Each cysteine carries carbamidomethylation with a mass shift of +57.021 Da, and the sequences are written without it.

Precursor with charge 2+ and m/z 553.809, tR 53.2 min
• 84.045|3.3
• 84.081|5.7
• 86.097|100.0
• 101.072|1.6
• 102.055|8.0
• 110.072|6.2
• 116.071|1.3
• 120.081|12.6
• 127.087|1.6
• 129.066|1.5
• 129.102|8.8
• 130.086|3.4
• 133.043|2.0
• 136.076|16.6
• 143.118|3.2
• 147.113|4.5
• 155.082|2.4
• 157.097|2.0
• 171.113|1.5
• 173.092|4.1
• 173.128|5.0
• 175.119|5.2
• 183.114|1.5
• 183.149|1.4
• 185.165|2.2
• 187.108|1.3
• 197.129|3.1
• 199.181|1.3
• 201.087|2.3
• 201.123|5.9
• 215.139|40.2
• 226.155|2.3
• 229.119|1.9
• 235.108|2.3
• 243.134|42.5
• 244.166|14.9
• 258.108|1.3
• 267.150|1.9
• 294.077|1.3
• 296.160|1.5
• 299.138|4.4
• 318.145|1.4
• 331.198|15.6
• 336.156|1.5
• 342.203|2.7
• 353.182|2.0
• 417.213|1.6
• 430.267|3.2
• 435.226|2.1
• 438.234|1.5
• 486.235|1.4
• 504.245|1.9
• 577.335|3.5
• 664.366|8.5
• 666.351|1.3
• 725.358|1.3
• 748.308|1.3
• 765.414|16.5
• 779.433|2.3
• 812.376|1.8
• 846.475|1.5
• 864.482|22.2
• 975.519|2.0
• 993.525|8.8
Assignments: y1 +K at 147.113, y2 +P at 244.166, y3 +S at 331.198, y4 +V at 430.267, y5 +F at 577.335, y6 +S at 664.366, y7 +T at 765.414, y8 +V at 864.482, y9 +E at 993.525, b2 +IE at 243.134, b3 +V at 342.203, y1-H2O at 129.102, y1-NH3 at 130.086, y2-H2O at 226.155, y8-H2O at 846.475, y9-H2O at 975.519, a2 at 215.139, int VT-CO at 173.128, int VT-H2O at 183.114, int VS at 187.108, int VT at 201.123, int EV at 229.119, int SF at 235.108, int TSF-H2O at 318.145, int TSF at 336.156, int VTSF at 435.226, E-H2O immonium at 84.045, K-NH3 immonium at 84.081, L/I immonium at 86.097, E immonium at 102.055, F immonium at 120.081
Candidates:
1. IEVTSFVSPK - firm
Share of listed intensity explained: 80%; Bond coverage: 9 of 9; Taxon: Myxococcus xanthus; Residues whose order the peaks leave open: none

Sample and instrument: Sample species: Myxococcus xanthus DK 1622. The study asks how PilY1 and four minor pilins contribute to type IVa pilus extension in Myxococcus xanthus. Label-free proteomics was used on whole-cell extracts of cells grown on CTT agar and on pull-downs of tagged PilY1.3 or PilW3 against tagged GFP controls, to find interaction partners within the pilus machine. Recorded for this sample: strain: DK1622 derivative. The digest was prepared with trypsin. The instrument used was Q Exactive.